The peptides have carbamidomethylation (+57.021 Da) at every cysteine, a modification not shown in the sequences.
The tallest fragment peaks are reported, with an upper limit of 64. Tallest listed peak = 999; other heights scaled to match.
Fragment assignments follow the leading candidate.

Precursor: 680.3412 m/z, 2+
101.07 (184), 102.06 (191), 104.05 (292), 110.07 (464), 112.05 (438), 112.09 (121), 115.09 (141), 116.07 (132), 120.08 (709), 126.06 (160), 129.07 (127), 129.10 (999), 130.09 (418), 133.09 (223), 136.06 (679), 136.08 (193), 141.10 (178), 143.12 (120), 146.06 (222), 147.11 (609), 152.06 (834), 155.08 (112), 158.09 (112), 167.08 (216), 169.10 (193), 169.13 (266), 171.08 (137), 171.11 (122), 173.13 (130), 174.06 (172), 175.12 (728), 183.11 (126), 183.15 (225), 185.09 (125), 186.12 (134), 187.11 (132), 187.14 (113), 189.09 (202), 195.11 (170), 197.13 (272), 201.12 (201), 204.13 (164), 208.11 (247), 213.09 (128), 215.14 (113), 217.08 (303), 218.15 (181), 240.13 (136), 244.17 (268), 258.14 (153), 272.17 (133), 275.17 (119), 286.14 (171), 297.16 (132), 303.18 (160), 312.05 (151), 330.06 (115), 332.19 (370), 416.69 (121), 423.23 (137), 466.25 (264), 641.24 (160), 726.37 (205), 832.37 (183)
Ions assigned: y(1) at 147.11, y(2) at 218.15, y(3) at 275.17, y(4) at 332.19, b(2) at 195.11, b(9) at 832.37, b(9)^2 at 416.69, y(1)-H2O at 129.10, y(1)-NH3 at 130.09, y(2)-NH3 at 201.12, y(3)-NH3 at 258.14, Imm-H at 110.07
Rank 1: PPSHNANGGPVGGAK, 0.80 or something else, 0.20

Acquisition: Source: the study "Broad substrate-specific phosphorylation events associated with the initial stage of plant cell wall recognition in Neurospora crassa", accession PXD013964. The analysed material came from Neurospora crassa. The sample: strain: FGSC 2489; genotype: wild type; medium: Vogel's salts, pre-grown on 2% sucrose; treatment: D-glucose; dose: 2 mM; time: 2 minute; extract: IMAC phosphopeptide enrichment. The proteins had been digested by trypsin. Data were collected on Q Exactive.